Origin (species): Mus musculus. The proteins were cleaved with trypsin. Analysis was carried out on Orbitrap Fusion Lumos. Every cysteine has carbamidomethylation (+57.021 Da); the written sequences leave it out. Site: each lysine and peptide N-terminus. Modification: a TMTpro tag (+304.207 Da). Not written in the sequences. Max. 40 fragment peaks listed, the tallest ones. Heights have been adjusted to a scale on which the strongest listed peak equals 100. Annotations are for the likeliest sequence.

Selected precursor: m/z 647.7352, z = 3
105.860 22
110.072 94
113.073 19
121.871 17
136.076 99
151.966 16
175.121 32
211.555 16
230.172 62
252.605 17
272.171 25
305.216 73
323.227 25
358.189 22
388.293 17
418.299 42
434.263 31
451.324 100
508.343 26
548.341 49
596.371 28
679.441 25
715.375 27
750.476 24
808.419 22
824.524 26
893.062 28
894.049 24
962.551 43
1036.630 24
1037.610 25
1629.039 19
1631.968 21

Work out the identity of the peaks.
- 451.324: y1
- 305.216: cleaved tag
- 962.551: y6
- 418.299: b1
- 596.371: b5²⁺
- 508.343: y2
- 750.476: y4

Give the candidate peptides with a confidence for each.
LKEPDIEGK (prob. 0.99)